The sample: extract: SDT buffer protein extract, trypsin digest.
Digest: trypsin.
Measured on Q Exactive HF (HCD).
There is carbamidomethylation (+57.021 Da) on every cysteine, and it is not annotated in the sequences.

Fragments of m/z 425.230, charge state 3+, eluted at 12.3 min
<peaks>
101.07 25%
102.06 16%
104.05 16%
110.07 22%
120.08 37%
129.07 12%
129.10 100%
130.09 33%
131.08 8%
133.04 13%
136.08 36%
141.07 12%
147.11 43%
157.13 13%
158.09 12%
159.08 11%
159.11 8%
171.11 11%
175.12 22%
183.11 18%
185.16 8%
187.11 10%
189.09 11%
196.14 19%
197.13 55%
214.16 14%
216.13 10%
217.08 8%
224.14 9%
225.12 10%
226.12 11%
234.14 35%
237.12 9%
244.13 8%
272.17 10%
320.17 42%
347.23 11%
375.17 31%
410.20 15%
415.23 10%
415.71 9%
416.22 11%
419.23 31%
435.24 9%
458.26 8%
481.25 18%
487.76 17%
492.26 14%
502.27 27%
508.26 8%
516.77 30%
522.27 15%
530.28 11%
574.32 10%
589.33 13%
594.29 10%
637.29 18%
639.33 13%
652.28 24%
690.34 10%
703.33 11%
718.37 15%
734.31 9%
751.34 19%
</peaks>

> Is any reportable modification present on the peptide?
Modifications to report: none.

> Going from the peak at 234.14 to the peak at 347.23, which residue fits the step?
Measured gap 113.09 versus residue mass 113.08: a match to leucine or isoleucine (L/I).

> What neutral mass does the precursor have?
The expression (m/z − 1.00728) × 3 evaluates to 1272.668 Da.

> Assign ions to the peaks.
- y1, 147.11
- y2, 234.14
- y3, 347.23
- y5, 589.33
- y6, 718.37
- y8++, 481.25
- y9++, 516.77
- y1-H2O, 129.10
- y1-NH3, 130.09
- y2-H2O, 216.13
- y4-NH3, 458.26
- y7-NH3++, 415.23
- y9-NH3++, 508.26
- b2-H2O, 224.14
- b2-NH3, 225.12
- b4-H2O, 410.20
- a1, 101.07
- a2, 214.16
- prec-H2O+++, 419.23
- immonium E, 102.06

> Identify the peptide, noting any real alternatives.
QLADKENQLSK
Assignment confidence: 0.99
Alternative assignments: none in contention

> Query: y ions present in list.
y1, y2, y3, y5, y6, y8 and y9.

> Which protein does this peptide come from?
Lamin-A-like isoform X2 (LOC116306100, A0A6P8IXY5, Actinia tenebrosa), residues 145 to 155.

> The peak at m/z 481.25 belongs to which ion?
m/z 481.25, ion y8++, the last 8 residues (DKENQLSK), charge 2+.

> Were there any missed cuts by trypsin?
Total missed: 1 (after K5).